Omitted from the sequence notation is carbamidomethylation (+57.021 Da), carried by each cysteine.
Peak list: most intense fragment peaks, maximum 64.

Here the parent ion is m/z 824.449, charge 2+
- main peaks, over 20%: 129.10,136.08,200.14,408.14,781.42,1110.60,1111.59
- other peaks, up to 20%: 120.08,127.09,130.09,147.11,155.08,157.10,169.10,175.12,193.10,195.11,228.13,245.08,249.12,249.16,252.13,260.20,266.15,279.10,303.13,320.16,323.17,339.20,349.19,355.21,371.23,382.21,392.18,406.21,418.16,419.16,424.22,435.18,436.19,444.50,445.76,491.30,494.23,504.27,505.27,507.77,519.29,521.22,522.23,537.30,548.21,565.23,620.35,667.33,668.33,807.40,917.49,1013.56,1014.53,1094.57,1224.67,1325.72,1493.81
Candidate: GPPATLPPPAQ(+0.98)VQAFR 0.95
Modified residues: deamidation on Q11
Intensity explained: 35%
Protein's organism: Homo sapiens
Precursor neutral mass: 1646.883 Da
Fragment ions:
y(10): 1111.59
y(9): 1014.53
a(2): 127.09
y(11): 1224.67
b(2): 155.08
y(12): 1325.72
Imm-F: 120.08
b(6)-H2O: 519.29
y(14): 1493.81
b(3): 252.13
y(9)++: 507.77
y(1): 175.12
b(6): 537.30
b(5)-H2O: 406.21
b(5): 424.22
int. PPA: 266.15
y(8): 917.49
y(10)-NH3: 1094.57
b(4): 323.17
y(5): 620.35

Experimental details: Species sampled: Homo sapiens. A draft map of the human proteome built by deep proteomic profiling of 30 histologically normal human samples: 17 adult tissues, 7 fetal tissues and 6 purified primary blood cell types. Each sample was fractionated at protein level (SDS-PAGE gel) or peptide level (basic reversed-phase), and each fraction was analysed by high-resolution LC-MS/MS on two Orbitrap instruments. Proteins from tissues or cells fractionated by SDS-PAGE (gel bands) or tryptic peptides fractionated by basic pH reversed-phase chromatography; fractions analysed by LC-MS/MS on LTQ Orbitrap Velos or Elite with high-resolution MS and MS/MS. Experimental condition: clinical group: histologically normal; time: adult; material: heart; extract: basic reversed-phase peptide fractionation; method: basic reversed-phase fractionation, LTQ Orbitrap Elite; fraction: 10. Digestion of the proteins employed trypsin. MS/MS fragmentation: HCD.